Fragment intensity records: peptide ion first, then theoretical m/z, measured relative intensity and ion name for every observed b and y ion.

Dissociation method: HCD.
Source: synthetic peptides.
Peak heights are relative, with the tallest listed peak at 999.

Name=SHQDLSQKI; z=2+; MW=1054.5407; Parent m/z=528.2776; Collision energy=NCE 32
225.098 / 999 b2,
260.197 / 333 y2,
334.654 / 40 b6^2,
353.157 / 195 b3,
468.184 / 306 b4,
475.287 / 91 y4,
484.762 / 119 y8^2,
581.268 / 318 b5,
588.372 / 67 y5,
668.300 / 215 b6,
703.398 / 100 y6,
796.358 / 257 b7,
831.457 / 255 y7,
924.453 / 40 b8

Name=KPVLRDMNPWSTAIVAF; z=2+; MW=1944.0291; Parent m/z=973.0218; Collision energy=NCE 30
166.086 / 63 y1,
226.155 / 24 b2,
237.123 / 84 y2,
325.223 / 21 b3,
336.192 / 28 y3,
438.307 / 12 b4,
449.276 / 15 y4,
477.763 / 11 b8^2,
526.289 / 33 b9^2,
594.409 / 19 b5,
619.329 / 111 b10^2,
662.845 / 114 b11^2,
709.436 / 29 b6,
713.369 / 179 b12^2,
748.888 / 999 b13^2,
805.430 / 640 b14^2,
840.476 / 30 b7,
854.964 / 379 b15^2,
890.482 / 221 b16^2,
954.519 / 176 b8,
991.525 / 13 y9,
1051.572 / 17 b9,
1237.651 / 41 b10,
1324.683 / 14 b11,
1425.731 / 8 b12,
1496.768 / 13 b13

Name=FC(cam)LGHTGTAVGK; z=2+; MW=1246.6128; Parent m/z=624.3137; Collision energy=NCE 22
147.113 / 181 y1,
204.134 / 672 y2,
303.203 / 159 y3,
308.106 / 855 b2,
421.190 / 214 b3,
470.764 / 467 y10^2,
478.212 / 143 b4,
532.309 / 203 y6,
550.779 / 555 y11^2,
633.357 / 305 y7,
716.318 / 158 b6,
770.416 / 270 y8,
827.437 / 835 y9,
940.521 / 999 y10,
945.425 / 197 b9,
1044.493 / 685 b10,
1101.515 / 158 b11

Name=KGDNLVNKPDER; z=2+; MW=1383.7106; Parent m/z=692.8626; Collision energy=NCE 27
175.119 / 79 y1,
301.151 / 105 b3,
304.162 / 999 y2,
516.241 / 181 y4,
528.278 / 56 b5,
542.791 / 74 y9^2,
627.346 / 116 b6,
628.815 / 223 y11^2,
644.336 / 68 y5,
741.389 / 63 b7,
758.379 / 155 y6,
857.448 / 144 y7,
869.484 / 123 b8,
1081.564 / 720 b10,
1084.575 / 121 y9,
1210.606 / 54 b11,
1256.623 / 43 y11

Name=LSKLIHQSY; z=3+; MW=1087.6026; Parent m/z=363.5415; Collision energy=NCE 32
182.081 / 999 y1,
201.123 / 126 b2,
269.113 / 157 y2,
329.218 / 302 b3,
346.726 / 154 b6^2,
442.302 / 209 b4,
534.231 / 315 y4,
647.315 / 69 y5,
692.445 / 315 b6,
760.399 / 150 y6

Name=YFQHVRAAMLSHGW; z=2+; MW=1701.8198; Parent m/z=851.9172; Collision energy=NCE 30
205.097 / 133 y1,
262.119 / 163 y2,
311.139 / 100 b2,
399.178 / 999 y3,
439.198 / 114 b3,
451.735 / 33 b7^2,
486.210 / 537 y4,
552.774 / 369 b9^2,
576.257 / 165 b4,
599.294 / 190 y5,
609.316 / 265 b10^2,
632.822 / 179 y11^2,
652.832 / 460 b11^2,
675.325 / 173 b5,
696.851 / 246 y12^2,
721.362 / 497 b12^2,
730.334 / 140 y6,
749.872 / 854 b13^2,
770.385 / 152 y13^2,
801.371 / 62 y7,
831.426 / 156 b6,
872.408 / 68 y8,
902.463 / 66 b7,
973.500 / 251 b8,
1028.509 / 219 y9,
1104.541 / 390 b9,
1127.578 / 206 y10,
1217.625 / 643 b10,
1264.637 / 189 y11,
1304.657 / 889 b11,
1392.695 / 54 y12,
1441.716 / 45 b12

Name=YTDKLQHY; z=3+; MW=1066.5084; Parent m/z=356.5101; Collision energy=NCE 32
182.081 / 465 y1,
265.118 / 62 b2,
319.140 / 999 y2,
344.692 / 175 y5^2,
402.206 / 136 y6^2,
447.199 / 158 y3,
452.730 / 101 y7^2,
560.283 / 261 y4,
688.378 / 217 y5,
803.405 / 112 y6